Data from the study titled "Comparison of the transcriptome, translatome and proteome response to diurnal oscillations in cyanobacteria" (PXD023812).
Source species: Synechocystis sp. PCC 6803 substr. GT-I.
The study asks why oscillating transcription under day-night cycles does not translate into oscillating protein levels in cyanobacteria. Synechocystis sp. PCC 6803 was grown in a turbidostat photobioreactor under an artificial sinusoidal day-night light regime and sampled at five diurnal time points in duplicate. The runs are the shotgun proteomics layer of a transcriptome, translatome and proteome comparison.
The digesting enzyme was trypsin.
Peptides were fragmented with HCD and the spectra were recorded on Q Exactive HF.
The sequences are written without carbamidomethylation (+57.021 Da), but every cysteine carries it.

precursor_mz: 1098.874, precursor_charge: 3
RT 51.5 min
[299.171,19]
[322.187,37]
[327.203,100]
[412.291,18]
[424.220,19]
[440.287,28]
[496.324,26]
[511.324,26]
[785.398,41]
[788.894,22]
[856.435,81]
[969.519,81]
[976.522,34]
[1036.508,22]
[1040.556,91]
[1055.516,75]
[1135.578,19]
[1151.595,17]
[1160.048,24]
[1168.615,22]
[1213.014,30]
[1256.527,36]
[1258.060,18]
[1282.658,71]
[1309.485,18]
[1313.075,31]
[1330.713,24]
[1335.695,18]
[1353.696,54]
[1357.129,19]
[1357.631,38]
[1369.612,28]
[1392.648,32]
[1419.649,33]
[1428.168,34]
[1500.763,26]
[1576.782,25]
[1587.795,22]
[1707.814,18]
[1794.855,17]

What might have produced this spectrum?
{"LVNLAAAEGHPSAVMDMSFANQALACEHLVK": 0.99}

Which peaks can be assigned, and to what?
496.324 (y4) | 785.398 (y6) | 856.435 (y7) | 969.519 (y8) | 1040.556 (y9) | 1168.615 (y10) | 1282.658 (y11) | 1353.696 (y12) | 1500.763 (y13) | 1587.795 (y14) | 1160.048 (y21(2+)) | 1357.129 (y25(2+)) | 1392.648 (y26(2+)) | 1428.168 (y27(2+)) | 327.203 (b3) | 440.287 (b4) | 511.324 (b5) | 976.522 (b10) | 1330.713 (b14) | 1576.782 (b16) | 788.894 (b16(2+)) | 1707.814 (b17) | 1794.855 (b18) | 1151.595 (y10-NH3) | 1335.695 (y12-H2O) | 1419.649 (y27-NH3(2+)) | 412.291 (a4) | 299.171 (int. NLA) | 1357.631 (y25(2+) isotope)

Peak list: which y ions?
y4, y6, y7, y8, y9, y10, y11, y12, y13, y14, y21, y25, y26 and y27.

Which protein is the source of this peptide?
Adenosylhomocysteinase (ahcY, P74008), residues 345 to 375.

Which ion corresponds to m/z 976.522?
m/z 976.522 is identified as b10, representing the first 10 residues (LVNLAAAEGH), charge 1+.

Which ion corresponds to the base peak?
Peak m/z 327.203 -> b3: the first 3 residues (LVN), charge 1+.